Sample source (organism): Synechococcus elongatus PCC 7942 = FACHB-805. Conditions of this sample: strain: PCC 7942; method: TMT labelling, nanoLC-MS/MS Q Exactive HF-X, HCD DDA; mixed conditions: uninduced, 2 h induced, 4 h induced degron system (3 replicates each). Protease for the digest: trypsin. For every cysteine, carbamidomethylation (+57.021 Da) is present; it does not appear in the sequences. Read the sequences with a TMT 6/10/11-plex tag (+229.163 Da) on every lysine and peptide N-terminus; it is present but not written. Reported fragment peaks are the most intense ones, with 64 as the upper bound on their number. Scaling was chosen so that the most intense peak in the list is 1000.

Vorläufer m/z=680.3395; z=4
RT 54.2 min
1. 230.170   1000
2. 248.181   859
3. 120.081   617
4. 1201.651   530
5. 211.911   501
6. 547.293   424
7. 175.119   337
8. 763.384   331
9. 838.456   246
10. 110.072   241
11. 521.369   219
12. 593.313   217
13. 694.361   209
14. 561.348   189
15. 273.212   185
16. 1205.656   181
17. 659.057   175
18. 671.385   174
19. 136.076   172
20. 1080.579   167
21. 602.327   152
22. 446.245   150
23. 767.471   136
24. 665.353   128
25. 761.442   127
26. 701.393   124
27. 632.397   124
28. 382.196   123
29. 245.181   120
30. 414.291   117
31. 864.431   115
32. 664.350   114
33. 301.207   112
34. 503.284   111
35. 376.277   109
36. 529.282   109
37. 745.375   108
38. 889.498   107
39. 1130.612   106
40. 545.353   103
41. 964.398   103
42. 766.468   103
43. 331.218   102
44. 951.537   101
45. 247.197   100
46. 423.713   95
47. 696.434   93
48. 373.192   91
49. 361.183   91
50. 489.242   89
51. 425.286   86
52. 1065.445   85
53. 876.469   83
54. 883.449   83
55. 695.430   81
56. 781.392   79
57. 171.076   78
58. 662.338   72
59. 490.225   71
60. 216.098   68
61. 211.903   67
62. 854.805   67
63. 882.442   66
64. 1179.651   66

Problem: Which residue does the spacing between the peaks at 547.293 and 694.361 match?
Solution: The match is phenylalanine (F): gap 147.068, residue mass 147.068.

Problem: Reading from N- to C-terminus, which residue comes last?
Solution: Arginine, R.

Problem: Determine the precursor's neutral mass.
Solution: A neutral mass of 2717.329 Da follows from (m/z − 1.00728) × 4.

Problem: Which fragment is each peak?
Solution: 110.072 immonium H, 120.081 immonium F, 175.119 y1, 230.170 whole tag, 361.183 y3, 446.245 b2, 489.242 y4, 529.282 b3-H2O, 547.293 b3, 602.327 y5, 694.361 b4, 701.393 y6, 763.384 b5-H2O, 781.392 b5, 838.456 y7, 864.431 b6-H2O, 882.442 b6, 883.449 y16^2, 951.537 y8, 1080.579 y9, 1179.651 y10

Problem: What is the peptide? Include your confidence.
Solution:
  SETFSTAADGQTNVEIHVLQGER: confident

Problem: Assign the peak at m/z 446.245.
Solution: m/z 446.245 is assigned as b2, that is, the first 2 residues (SE), charge 1+.

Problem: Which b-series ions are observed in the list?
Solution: b2, b3, b4, b5 and b6.

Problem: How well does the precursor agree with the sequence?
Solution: The mass error is -6.3 ppm, as the calculated m/z is 680.3438.